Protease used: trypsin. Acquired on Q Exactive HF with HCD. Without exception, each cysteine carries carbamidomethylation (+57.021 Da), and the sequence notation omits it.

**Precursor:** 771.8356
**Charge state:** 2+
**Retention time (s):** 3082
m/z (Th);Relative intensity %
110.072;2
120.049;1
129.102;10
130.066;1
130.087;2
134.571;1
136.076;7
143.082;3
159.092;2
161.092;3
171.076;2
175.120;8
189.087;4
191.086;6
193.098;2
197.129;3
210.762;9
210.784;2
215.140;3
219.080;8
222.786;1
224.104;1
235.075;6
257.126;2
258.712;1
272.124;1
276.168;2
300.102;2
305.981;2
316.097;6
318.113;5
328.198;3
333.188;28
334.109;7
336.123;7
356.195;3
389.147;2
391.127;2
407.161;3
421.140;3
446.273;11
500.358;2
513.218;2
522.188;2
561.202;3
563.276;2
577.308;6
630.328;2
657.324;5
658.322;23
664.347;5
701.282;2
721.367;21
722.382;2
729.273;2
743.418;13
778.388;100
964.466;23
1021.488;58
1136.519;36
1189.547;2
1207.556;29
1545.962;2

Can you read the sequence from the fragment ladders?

The precursor, m/z 771.8356 with charge state 2+, has neutral mass 1541.657 Da.

y ions, from the C-terminus, starting at water plus a proton (19.018):
y1 175.120: +156.102 = R
y2 276.168: +101.048 = T
y3 333.188: +57.020 = G
y4 446.273: +113.085 = L/I
y5 577.308: +131.035 = M
y6 664.347: +87.039 = S
y7 721.367: +57.020 = G
y8 778.388: +57.021 = G
y9 964.466: +186.078 = W
y10 1021.488: +57.022 = G
y11 1136.519: +115.031 = D
y12 1207.556: +71.037 = A
MH+ - last y ion: 335.11 = a stretch that the mass alone does not identify

The b-ion series, read from the N-terminus, with a start of 1.007 (one proton):
b2 189.087: +188.080 = a gap that may be G + M, or S + T (this step gives no order)
b3 336.123: +147.036 = M(+15.99)
b4 407.161: +71.038 = A
b5 522.188: +115.027 = D

What the steps support is [188.080 Da]M(+15.99)ADGWGGSMLGTR; they leave the rest open. L = Leu or Ile.

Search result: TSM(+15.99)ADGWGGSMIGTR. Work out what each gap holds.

TS accounts for the 188.080 gap (calc. 188.080).
Peptide mass: 1541.660 Da (calculated).

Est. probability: 0.99
Annotated peaks: 159.092 W immonium, 161.092 a2, 171.076 b2-H2O, 175.120 y1, 189.087 b2, 191.086 M(+15.99)A-CO internal, 219.080 M(+15.99)A internal, 235.075 SM(+15.99) internal, 272.124 b3-CH4SO, 276.168 y2, 318.113 b3-H2O, 333.188 y3, 334.109 M(+15.99)AD internal, 336.123 b3, 389.147 b4-H2O, 391.127 M(+15.99)ADG internal, 407.161 b4, 421.140 SM(+15.99)AD internal, 446.273 y4, 522.188 b5, 561.202 b6-H2O, 577.308 y5, 664.347 y6, 721.367 y7, 778.388 y8, 964.466 y9, 1021.488 y10, 1136.519 y11, 1189.547 y12-H2O, 1207.556 y12